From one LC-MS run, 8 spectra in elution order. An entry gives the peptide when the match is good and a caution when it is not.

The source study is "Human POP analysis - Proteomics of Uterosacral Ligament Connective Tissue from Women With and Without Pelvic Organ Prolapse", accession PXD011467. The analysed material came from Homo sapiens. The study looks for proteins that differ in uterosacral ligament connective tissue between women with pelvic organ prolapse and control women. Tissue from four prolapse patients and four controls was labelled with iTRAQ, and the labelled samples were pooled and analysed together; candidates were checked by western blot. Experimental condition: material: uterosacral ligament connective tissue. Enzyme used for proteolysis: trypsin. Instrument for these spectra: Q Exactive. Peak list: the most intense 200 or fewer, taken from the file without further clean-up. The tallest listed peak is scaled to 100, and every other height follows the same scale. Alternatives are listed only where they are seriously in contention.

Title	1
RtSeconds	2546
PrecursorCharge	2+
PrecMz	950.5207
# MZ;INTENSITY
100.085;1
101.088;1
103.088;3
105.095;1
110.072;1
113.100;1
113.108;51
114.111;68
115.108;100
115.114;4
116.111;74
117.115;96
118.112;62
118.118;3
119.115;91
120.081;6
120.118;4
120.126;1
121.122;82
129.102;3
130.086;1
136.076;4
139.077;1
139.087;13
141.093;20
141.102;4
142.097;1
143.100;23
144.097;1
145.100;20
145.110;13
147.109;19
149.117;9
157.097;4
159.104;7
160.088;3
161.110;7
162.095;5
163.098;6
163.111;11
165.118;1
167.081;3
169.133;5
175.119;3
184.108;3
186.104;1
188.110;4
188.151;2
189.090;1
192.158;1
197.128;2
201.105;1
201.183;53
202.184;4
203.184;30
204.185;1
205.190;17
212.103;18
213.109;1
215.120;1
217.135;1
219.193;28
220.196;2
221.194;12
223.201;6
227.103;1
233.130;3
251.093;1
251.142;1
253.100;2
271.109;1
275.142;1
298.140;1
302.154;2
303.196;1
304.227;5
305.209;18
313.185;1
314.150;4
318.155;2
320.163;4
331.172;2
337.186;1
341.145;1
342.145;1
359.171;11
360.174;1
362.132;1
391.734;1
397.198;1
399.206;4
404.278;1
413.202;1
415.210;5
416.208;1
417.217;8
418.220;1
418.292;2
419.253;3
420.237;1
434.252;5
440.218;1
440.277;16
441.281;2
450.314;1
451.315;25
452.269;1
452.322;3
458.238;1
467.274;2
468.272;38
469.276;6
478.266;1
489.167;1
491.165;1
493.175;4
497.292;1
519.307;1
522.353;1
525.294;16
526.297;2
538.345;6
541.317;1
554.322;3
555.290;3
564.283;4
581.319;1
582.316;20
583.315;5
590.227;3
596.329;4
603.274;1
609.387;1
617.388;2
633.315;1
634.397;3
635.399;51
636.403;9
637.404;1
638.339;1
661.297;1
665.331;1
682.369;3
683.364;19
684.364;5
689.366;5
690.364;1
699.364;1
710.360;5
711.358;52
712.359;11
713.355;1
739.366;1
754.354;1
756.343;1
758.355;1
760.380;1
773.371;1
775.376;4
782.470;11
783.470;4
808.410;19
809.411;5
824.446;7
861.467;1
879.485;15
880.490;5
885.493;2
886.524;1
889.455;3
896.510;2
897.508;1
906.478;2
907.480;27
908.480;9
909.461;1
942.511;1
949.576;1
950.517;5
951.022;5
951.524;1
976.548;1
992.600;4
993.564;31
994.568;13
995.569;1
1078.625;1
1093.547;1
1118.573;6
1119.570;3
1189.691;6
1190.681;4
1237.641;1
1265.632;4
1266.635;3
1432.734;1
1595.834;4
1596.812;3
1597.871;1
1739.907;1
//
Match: (itraq8)-YGGQ(deam)PVPNFPSK(itraq8)
Posterior probability: 0.99
PTMs: an iTRAQ 8-plex tag on the N-terminus, deamidation on Q4 and an iTRAQ 8-plex tag on K12
Precursor mass error: -4.4 ppm
Share of listed intensity explained: 67%
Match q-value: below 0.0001
Precursor neutral mass: 1899.027 Da
Residues whose order the peaks leave open: none
Assigned peaks: 113.11 reporter | 114.11 reporter | 115.11 reporter | 115.11 reporter | 116.11 reporter | 117.12 reporter | 118.11 reporter | 118.12 reporter | 119.12 reporter | 120.12 reporter | 121.12 reporter | 136.08 imm. Y | 305.21 whole tag | 341.15 GGQ(deam)P internal | 359.17 PNF internal | 360.17 PNF internal iso1 | 440.28 a1 | 441.28 a1 iso1 | 451.32 y1 | 452.32 y1 iso1 | 458.24 VPNF internal | 468.27 b1 | 469.28 b1 iso1 | 497.29 y6++ | 525.29 b2 | 526.30 b2 iso1 | 538.35 y2 | 554.32 a3 | 555.29 PVPNF internal | 582.32 b3 | 583.32 b3 iso1 | 617.39 y3-H2O | 635.40 y3 | 636.40 y3 iso1 | 637.40 y3 iso2 | 683.36 a4 | 684.36 a4 iso1 | 711.36 b4 | 712.36 b4 iso1 | 782.47 y4 | 783.47 y4 iso1 | 808.41 b5 | 809.41 b5 iso1 | 879.49 y5-NH3 | 880.49 y5-NH3 iso1 | 889.46 b6-H2O | 896.51 y5 | 897.51 y5 iso1 | 907.48 b6 | 908.48 b6 iso1 | 950.52 parent++ | 951.02 parent++ iso1 | 951.52 parent++ iso2 | 976.55 y6-NH3 | 993.56 y6 | 994.57 y6 iso1 | 995.57 y6 iso2 | 1118.57 b8 | 1119.57 b8 iso1 | 1189.69 y8 | 1237.64 a9 | 1265.63 b9 | 1266.64 b9 iso1

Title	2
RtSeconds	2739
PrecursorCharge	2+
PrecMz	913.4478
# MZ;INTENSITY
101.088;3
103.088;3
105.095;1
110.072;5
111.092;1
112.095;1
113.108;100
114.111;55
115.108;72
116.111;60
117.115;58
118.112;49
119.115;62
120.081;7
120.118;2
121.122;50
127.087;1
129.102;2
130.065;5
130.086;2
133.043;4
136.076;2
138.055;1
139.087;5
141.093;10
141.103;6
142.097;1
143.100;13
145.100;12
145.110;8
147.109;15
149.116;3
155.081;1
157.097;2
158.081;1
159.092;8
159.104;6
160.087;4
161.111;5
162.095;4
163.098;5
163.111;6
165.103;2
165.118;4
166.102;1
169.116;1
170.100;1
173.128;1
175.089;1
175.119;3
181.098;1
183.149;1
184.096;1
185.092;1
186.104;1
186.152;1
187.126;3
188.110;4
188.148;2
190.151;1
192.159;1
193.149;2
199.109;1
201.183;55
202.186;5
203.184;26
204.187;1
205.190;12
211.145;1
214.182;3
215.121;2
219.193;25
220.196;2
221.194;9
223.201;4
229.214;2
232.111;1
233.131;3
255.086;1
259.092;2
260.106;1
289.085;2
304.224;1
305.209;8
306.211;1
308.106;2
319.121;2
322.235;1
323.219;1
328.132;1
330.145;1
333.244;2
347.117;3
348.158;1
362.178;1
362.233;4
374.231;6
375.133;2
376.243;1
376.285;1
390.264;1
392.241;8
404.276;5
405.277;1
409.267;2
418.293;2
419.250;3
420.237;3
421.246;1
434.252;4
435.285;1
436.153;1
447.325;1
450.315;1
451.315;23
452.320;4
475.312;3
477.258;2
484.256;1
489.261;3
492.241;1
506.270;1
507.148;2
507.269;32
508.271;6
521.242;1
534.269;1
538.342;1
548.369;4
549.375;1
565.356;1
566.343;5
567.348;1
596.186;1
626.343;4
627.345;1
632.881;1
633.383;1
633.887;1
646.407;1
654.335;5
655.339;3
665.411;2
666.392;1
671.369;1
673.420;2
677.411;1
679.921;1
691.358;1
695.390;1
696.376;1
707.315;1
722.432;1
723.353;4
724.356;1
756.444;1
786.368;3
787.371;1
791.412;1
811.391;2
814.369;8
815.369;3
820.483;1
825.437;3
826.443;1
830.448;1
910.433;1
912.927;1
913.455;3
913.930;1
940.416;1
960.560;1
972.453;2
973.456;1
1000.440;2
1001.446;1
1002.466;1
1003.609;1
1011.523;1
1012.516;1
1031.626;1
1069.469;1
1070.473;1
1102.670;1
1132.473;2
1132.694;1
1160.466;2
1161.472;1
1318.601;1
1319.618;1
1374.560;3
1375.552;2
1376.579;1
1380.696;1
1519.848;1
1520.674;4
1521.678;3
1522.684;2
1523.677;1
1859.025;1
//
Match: (itraq8)-SDFC(cam)WC(cam)VDK(itraq8) at M+1
Posterior probability: 0.99
PTMs: an iTRAQ 8-plex tag on the N-terminus, carbamidomethylation on C4, carbamidomethylation on C6 and an iTRAQ 8-plex tag on K9
Share of listed intensity explained: 61%
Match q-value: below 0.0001
Precursor neutral mass: 1824.881 Da (M+1 peak)
Residues whose order the peaks leave open: none
Assigned peaks: 113.11 reporter | 114.11 reporter | 115.11 reporter | 116.11 reporter | 117.12 reporter | 118.11 reporter | 119.12 reporter | 120.12 reporter | 121.12 reporter | 133.04 imm. C(cam) | 159.09 imm. W | 305.21 whole tag | 306.21 whole tag iso1 | 375.13 C(cam)VD internal | 392.24 b1 | 451.32 y1 | 452.32 y1 iso1 | 489.26 b2-H2O | 506.27 y5++ | 507.15 C(cam)WC(cam) internal | 507.27 b2 | 508.27 b2 iso1 | 566.34 y2 | 567.35 y2 iso1 | 626.34 a3 | 627.35 a3 iso1 | 654.34 b3 | 655.34 b3 iso1 | 665.41 y3 | 786.37 a4 | 787.37 a4 iso1 | 814.37 b4 | 815.37 b4 iso1 | 825.44 y4 | 826.44 y4 iso1 | 972.45 a5 | 973.46 a5 iso1 | 1000.44 b5 | 1001.45 b5 iso1 | 1011.52 y5 | 1132.47 a6 | 1160.47 b6 | 1161.47 b6 iso1 | 1318.60 y7 | 1374.56 b8 | 1375.55 b8 iso1

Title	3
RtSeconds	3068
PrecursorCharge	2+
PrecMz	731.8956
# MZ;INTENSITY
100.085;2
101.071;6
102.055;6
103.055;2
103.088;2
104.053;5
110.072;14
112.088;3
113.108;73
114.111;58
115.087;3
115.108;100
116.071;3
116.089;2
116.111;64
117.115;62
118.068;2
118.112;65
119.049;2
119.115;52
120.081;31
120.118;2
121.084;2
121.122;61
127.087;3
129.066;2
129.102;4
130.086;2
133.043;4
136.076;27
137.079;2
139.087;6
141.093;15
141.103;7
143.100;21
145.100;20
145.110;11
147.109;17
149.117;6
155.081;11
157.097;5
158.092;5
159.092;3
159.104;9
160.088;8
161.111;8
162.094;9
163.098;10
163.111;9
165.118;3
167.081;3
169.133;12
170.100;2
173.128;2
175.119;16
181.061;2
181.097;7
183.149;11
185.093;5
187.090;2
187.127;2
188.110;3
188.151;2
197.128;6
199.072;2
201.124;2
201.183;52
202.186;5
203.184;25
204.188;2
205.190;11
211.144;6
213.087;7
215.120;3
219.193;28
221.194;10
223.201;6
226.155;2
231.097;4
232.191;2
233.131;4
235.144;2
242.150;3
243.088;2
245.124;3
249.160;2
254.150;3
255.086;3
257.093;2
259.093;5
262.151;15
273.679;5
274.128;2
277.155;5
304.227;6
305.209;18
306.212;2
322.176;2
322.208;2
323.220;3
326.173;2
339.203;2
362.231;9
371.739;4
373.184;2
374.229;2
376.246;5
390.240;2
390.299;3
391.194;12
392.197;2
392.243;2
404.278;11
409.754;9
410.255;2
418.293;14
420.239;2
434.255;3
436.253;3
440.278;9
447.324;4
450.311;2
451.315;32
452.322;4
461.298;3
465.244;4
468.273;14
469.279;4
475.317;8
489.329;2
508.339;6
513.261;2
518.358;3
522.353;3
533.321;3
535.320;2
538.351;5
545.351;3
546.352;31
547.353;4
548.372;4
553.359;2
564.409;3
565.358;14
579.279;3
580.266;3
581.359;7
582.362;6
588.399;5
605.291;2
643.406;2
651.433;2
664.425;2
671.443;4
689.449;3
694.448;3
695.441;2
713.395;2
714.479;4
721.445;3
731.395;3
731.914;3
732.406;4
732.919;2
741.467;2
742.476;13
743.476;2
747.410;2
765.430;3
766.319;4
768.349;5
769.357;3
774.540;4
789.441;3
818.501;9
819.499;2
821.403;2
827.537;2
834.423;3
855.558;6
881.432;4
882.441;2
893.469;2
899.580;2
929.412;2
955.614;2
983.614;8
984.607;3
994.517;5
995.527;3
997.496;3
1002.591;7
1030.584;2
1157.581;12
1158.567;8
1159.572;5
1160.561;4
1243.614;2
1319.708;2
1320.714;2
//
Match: (itraq8)-YLIYVDESR at M+1
Posterior probability: 0.75
Precursor neutral mass: 1461.777 Da (M+1 peak)
Assigned peaks: 102.06 imm. E | 112.09 imm. R-NH3 | 113.11 reporter | 114.11 reporter | 115.11 reporter | 116.11 reporter | 117.12 reporter | 118.11 reporter | 119.12 reporter | 120.12 reporter | 121.12 reporter | 136.08 imm. Y | 137.08 imm. Y iso1 | 158.09 y1-NH3 | 175.12 y1 | 245.12 y2-NH3 | 262.15 y2 | 305.21 whole tag | 306.21 whole tag iso1 | 373.18 y3-H2O | 391.19 y3 | 392.20 y3 iso1 | 440.28 a1 | 468.27 b1 | 469.28 b1 iso1 | 553.36 a2 | 581.36 b2 | 582.36 b2 iso1 | 605.29 y5 | 694.45 b3 | 731.40 parent++ | 768.35 y6 | 769.36 y6 iso1 | 881.43 y7 | 882.44 y7 iso1 | 994.52 y8 | 995.53 y8 iso1

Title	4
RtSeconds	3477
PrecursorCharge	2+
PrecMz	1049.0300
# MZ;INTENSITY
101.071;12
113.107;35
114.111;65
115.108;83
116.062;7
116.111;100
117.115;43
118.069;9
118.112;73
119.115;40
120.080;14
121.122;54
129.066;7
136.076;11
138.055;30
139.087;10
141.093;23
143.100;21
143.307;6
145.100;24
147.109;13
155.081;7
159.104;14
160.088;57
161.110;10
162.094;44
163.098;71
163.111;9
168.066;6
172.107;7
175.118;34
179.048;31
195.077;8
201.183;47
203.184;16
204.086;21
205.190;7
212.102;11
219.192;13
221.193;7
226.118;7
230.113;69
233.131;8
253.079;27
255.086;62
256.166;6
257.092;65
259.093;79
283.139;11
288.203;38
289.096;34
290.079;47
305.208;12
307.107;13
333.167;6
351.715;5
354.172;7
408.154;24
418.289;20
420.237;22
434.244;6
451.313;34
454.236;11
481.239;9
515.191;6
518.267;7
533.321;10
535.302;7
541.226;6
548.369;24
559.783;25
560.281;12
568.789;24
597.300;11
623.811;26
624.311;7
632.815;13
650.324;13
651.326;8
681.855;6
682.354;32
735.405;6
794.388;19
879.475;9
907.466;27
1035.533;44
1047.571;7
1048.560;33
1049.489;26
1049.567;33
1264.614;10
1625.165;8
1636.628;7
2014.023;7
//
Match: (itraq8)-TEDSGLQTQVIAAATQC(cam)
Posterior probability: 0.99
PTMs: an iTRAQ 8-plex tag on the N-terminus and carbamidomethylation on C17
Precursor mass error: +4.4 ppm
Share of listed intensity explained: 36%
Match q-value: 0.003
Precursor neutral mass: 2096.045 Da
Termini: one end was not made by the enzyme
Residues whose order the peaks leave open: T1-E2, S4-G5, T8-A14
Assigned peaks: 101.07 imm. Q | 113.11 reporter | 114.11 reporter | 115.11 reporter | 116.11 reporter | 117.12 reporter | 118.11 reporter | 119.12 reporter | 121.12 reporter | 179.05 y1 | 289.10 y2-H2O | 290.08 y2-NH3 | 307.11 y2 | 408.15 y3 | 535.30 b2 | 650.32 b3 | 651.33 b3 iso1 | 794.39 b5 | 879.48 a6 | 907.47 b6 | 1035.53 b7

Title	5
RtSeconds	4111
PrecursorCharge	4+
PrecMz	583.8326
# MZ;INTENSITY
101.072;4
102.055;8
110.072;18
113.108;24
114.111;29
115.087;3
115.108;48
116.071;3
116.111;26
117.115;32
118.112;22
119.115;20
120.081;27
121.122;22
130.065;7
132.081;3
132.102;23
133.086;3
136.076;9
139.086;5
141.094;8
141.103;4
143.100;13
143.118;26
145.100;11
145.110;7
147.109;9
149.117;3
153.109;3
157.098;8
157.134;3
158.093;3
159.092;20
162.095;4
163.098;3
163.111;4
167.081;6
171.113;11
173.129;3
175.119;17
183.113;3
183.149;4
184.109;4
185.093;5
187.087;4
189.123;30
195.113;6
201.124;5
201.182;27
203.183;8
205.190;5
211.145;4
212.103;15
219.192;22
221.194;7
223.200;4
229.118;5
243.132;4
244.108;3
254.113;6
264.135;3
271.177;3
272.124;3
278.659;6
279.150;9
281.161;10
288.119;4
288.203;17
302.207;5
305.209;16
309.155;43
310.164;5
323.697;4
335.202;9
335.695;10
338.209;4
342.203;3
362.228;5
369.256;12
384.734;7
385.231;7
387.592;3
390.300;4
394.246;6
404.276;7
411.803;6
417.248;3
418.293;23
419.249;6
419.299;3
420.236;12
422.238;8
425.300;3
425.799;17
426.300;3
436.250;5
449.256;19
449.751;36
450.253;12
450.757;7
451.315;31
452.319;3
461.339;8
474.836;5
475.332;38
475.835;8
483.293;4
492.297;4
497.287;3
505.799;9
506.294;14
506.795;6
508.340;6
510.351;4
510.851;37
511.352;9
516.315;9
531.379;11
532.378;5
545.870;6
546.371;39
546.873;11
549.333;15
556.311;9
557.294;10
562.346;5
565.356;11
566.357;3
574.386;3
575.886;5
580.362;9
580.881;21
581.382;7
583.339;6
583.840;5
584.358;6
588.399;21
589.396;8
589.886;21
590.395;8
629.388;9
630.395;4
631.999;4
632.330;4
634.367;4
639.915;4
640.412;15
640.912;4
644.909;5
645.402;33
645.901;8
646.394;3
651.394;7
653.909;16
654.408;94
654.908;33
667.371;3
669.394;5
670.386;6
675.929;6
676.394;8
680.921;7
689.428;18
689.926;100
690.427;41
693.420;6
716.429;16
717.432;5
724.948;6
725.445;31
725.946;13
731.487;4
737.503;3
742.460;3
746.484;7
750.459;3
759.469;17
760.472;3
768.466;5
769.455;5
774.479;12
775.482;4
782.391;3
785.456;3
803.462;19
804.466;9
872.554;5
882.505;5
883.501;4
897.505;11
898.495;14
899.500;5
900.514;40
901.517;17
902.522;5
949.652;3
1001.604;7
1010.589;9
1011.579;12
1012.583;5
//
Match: (itraq8)-N(deam)HLVEIPPNLPSSLVELR
Posterior probability: 0.98
PTMs: an iTRAQ 8-plex tag on the N-terminus and deamidation on N1
Precursor mass error: -3.9 ppm
Share of listed intensity explained: 27%
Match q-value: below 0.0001
Precursor neutral mass: 2331.301 Da
Residues whose order the peaks leave open: P7-L10, S13-L14
Assigned peaks: 102.06 imm. E | 110.07 imm. H | 113.11 reporter | 114.11 reporter | 115.11 reporter | 116.11 reporter | 117.12 reporter | 118.11 reporter | 119.12 reporter | 121.12 reporter | 158.09 y1-NH3 | 175.12 y1 | 271.18 y2-NH3 | 279.15 b2++ | 288.20 y2 | 335.70 b3++ | 385.23 b4++ | 417.25 y3 | 420.24 b1 | 449.75 b5++ | 450.25 b5++ iso1 | 450.76 b5++ iso2 | 497.29 b6-H2O++ | 506.29 b6++ | 506.80 b6++ iso1 | 516.32 y4 | 557.29 b2 | 670.39 b3 | 716.43 y6 | 717.43 y6 iso1 | 769.46 b4 | 785.46 y7-H2O | 803.46 y7 | 804.47 y7 iso1 | 882.51 y8-H2O | 883.50 y8-H2O iso1 | 898.50 b5 | 899.50 b5 iso1 | 900.51 y8 | 901.52 y8 iso1 | 902.52 y8 iso2 | 1011.58 b6 | 1012.58 b6 iso1

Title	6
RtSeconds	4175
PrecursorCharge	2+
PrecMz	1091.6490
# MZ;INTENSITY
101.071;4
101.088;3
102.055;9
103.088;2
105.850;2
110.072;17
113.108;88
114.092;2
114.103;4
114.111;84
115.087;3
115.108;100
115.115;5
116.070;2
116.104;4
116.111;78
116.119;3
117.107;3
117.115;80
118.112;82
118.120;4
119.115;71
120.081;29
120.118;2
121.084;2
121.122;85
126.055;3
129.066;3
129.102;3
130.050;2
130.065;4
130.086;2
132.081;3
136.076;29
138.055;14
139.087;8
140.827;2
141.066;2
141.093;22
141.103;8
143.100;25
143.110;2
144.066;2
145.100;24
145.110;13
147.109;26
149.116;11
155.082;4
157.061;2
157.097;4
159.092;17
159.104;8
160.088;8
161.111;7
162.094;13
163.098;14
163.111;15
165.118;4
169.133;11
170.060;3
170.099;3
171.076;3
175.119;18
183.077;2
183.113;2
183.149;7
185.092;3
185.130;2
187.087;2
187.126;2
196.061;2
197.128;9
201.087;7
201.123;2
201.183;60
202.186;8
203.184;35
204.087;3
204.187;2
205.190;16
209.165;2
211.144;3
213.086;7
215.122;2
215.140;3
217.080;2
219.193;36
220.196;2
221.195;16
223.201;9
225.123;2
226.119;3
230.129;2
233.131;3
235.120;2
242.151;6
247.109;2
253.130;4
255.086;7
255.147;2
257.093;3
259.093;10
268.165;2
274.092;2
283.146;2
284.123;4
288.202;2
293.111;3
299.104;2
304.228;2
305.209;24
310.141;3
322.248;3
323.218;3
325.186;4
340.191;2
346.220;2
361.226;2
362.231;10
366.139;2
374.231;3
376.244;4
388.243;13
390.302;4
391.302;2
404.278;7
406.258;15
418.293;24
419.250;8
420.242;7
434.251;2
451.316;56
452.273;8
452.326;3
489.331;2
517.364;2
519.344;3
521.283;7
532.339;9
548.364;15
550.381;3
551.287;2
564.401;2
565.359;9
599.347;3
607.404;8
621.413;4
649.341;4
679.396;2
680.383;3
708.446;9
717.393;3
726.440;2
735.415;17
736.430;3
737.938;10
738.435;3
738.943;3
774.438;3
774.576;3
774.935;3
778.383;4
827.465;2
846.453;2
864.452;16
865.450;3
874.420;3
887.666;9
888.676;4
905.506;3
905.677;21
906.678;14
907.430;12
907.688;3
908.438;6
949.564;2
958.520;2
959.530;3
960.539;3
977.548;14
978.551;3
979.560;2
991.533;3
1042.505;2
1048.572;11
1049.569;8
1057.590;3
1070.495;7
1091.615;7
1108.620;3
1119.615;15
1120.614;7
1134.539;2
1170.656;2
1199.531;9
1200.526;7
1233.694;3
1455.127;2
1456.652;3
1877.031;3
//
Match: (itraq8)-TLTDELAALQITGVK(itraq8) at M+1
Posterior probability: 0.98
PTMs: an iTRAQ 8-plex tag on the N-terminus and an iTRAQ 8-plex tag on K15
Share of listed intensity explained: 47%
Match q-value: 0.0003
Precursor neutral mass: 2181.283 Da (M+1 peak)
Residues whose order the peaks leave open: T3-D4, L9-I11
Assigned peaks: 101.07 imm. Q | 102.06 imm. E | 113.11 reporter | 114.10 reporter | 114.11 reporter | 115.11 reporter | 115.12 reporter | 116.10 reporter | 116.11 reporter | 116.12 reporter | 117.11 reporter | 117.12 reporter | 118.11 reporter | 118.12 reporter | 119.12 reporter | 120.12 reporter | 121.12 reporter | 305.21 whole tag | 406.26 b1 | 451.32 y1 | 519.34 b2 | 550.38 y2 | 607.40 y3 | 708.45 y4 | 717.39 b4-H2O | 735.42 b4 | 846.45 b5-H2O | 864.45 b5 | 865.45 b5 iso1 | 959.53 b6-H2O | 960.54 b6-H2O iso1 | 977.55 b6 | 978.55 b6 iso1 | 979.56 b6 iso2 | 1048.57 b7 | 1049.57 b7 iso1 | 1091.62 a8 | 1119.62 b8 | 1120.61 b8 iso1

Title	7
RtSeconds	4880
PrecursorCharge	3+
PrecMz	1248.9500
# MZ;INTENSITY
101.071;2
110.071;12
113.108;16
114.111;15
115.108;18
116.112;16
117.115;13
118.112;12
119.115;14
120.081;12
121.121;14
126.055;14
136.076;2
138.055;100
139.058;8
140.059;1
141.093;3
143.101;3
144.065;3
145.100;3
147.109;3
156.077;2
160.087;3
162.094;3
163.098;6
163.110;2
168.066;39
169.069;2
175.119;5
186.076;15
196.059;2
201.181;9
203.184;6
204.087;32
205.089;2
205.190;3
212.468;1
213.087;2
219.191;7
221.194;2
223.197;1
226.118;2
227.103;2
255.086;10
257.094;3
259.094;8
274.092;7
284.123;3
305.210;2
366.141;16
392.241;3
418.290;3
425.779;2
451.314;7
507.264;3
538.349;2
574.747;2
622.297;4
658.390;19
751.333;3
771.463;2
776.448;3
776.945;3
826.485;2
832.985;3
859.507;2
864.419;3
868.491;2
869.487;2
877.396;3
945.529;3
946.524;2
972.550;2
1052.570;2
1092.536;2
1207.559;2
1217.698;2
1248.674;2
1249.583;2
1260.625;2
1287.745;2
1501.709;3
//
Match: (itraq8)-SDDELLDDFFHDQSTATSQAGTLSSIPTALTR at M+1
Posterior probability: 0.85
PTMs: an iTRAQ 8-plex tag on the N-terminus
Share of listed intensity explained: 34%
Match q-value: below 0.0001
Precursor neutral mass: 3743.828 Da (M+1 peak)
Residues whose order the peaks leave open: L6-D7, H11-D12, Q13-Q19, A20-L23, P27-T31
Assigned peaks: 101.07 imm. Q | 110.07 imm. H | 113.11 reporter | 114.11 reporter | 115.11 reporter | 116.11 reporter | 117.12 reporter | 118.11 reporter | 119.12 reporter | 121.12 reporter | 175.12 y1 | 305.21 whole tag | 392.24 b1 | 507.26 b2 | 622.30 b3 | 658.39 y6 | 751.33 b4 | 771.46 y7 | 864.42 b5 | 877.40 b12++ | 945.53 y9 | 1092.54 b7 | 1207.56 b8 | 1260.63 y24-NH3++ | 1287.75 y13 | 1501.71 b10

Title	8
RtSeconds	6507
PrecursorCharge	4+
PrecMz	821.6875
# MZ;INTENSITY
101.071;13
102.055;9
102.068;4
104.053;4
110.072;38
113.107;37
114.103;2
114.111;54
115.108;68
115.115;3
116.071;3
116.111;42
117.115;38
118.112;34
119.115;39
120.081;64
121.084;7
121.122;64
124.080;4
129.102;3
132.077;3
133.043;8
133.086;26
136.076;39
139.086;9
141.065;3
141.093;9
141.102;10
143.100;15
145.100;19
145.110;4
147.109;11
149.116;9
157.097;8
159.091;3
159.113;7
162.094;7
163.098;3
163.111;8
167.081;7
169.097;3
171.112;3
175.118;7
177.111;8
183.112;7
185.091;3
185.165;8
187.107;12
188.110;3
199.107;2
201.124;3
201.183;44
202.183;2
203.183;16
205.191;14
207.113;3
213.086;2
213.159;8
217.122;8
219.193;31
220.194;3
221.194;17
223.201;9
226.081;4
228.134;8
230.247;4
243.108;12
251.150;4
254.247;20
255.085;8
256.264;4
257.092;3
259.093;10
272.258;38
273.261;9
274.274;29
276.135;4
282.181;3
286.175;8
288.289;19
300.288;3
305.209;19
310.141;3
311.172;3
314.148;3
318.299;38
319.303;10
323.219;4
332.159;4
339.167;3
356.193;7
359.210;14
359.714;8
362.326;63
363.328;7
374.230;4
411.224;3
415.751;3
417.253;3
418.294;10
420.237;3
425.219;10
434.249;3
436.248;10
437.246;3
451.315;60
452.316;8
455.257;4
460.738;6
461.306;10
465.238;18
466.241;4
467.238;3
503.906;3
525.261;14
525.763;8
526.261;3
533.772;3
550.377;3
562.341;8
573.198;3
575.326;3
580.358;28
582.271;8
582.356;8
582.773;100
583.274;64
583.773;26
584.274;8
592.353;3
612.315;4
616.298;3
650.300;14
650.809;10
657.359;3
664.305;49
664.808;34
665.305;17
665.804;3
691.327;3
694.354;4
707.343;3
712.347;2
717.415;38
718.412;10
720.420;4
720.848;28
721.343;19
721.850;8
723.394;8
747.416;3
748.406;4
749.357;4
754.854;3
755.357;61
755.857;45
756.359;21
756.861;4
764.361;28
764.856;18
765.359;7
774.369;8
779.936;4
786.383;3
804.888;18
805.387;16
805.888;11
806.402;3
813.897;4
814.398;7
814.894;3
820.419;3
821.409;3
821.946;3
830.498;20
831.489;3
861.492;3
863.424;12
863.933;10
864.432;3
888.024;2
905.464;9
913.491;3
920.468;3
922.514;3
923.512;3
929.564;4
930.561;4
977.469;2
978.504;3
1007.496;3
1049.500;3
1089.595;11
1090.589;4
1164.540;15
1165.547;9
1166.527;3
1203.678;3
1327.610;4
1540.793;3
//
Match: (itraq8)-RMPC(cam)AEDYLSVVLNQLC(cam)VLHEK(itraq8) at M+1
Posterior probability: 0.60
Competing matches: (itraq8)-RMPC(cam)AEDYLSVVLN(deam)QLC(cam)VLHEK(itraq8) [0.20]; (itraq8)-RMPC(cam)AEDYLSVVLNQ(deam)LC(cam)VLHEK(itraq8) [0.10]
Precursor neutral mass: 3282.721 Da (M+1 peak)
Assigned peaks (top candidate): 101.07 imm. Q | 102.06 imm. E | 104.05 imm. M | 110.07 imm. H | 113.11 reporter | 114.10 reporter | 114.11 reporter | 115.11 reporter | 115.12 reporter | 116.11 reporter | 117.12 reporter | 118.11 reporter | 119.12 reporter | 121.12 reporter | 133.04 imm. C(cam) | 136.08 imm. Y | 159.11 SV-CO internal | 169.10 SV-H2O internal | 183.11 LS-H2O internal | 185.17 VL-CO internal | 187.11 SV internal | 188.11 SV internal iso1 | 201.12 LS internal | 213.16 VL internal | 228.13 LN internal | 243.11 NQ internal | 251.15 LH internal | 286.18 SVV internal | 305.21 whole tag | 356.19 LNQ internal | 359.21 y3++ | 359.71 y3++ iso1 | 415.75 y4++ | 425.22 b4++ | 451.32 y1 | 452.32 y1 iso1 | 455.26 VLNQ internal | 460.74 b5++ | 461.31 b1 | 525.26 b6++ | 525.76 b6++ iso1 | 526.26 b6++ iso2 | 562.34 y2-H2O | 575.33 b2-NH3 | 580.36 y2 | 582.77 b7++ | 583.27 b7++ iso1 | 583.77 b7++ iso2 | 584.27 b7++ iso3 | 592.35 b2 | 657.36 y8-NH3++ | 664.31 b8++ | 664.81 b8++ iso1 | 665.31 b8++ iso2 | 665.80 b8++ iso3 | 717.42 y3 | 718.41 y3 iso1 | 720.85 b9++ | 755.36 b10-H2O++ | 755.86 b10-H2O++ iso1 | 756.36 b10-H2O++ iso2 | 756.86 b10-H2O++ iso3 | 764.36 b10++ | 764.86 b10++ iso1 | 765.36 b10++ iso2 | 804.89 b11-H2O++ | 805.39 b11-H2O++ iso1 | 805.89 b11-H2O++ iso2 | 813.90 b11++ | 814.40 b11++ iso1 | 814.89 b11++ iso2 | 830.50 y4 | 863.42 b12++ | 863.93 b12++ iso1 | 864.43 b12++ iso2 | 920.47 b5 | 929.56 y5 | 930.56 y5 iso1 | 1049.50 b6 | 1089.60 y6 | 1164.54 b7 | 1165.55 b7 iso1 | 1327.61 b8